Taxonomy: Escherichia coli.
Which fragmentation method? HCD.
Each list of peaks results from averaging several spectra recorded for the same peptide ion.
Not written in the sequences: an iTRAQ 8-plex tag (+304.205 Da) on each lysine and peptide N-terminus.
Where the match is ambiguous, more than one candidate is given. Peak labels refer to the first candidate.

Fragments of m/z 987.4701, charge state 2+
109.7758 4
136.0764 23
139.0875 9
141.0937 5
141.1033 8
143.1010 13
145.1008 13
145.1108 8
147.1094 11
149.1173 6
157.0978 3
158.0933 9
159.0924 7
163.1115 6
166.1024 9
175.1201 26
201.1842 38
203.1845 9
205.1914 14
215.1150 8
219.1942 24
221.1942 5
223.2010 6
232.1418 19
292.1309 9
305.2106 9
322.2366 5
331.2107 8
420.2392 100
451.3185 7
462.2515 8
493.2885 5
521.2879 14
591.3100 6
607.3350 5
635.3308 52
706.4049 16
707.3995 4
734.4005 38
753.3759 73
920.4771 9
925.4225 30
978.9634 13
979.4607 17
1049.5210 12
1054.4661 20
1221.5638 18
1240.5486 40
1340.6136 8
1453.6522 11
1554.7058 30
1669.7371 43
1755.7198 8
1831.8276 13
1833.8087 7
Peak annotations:
  136.0764 Imm-Y
  157.0978 internal VG
  158.0933 y1-NH3
  159.0924 Imm-W
  175.1201 y1
  215.1150 y2-NH3
  232.1418 y2
  292.1309 internal YQ
  305.2106 intact tag
  331.2107 y3
  420.2392 b1
  462.2515 y4
  493.2885 a2
  521.2879 b2
  607.3350 a3
  635.3308 b3
  706.4049 a4
  707.3995 a4 13C
  734.4005 b4
  753.3759 y6
  920.4771 b5
  925.4225 y8
  978.9634 parent-NH3++
  979.4607 parent-NH3++ 13C
  1049.5210 b6
  1054.4661 y9
  1221.5638 b8
  1240.5486 y10
  1453.6522 y12
  1554.7058 y13
Candidates:
  DTNVWEGDYQMVGR: firm
Formula: C78[13C]7H128N23[15N]O28S
Matched intensity: 69%
From protein: LPS-assembly protein LptD (lptD, P31554)
Species: Escherichia coli
Order not fixed by the main ion series: G7-D8, Y9-Q10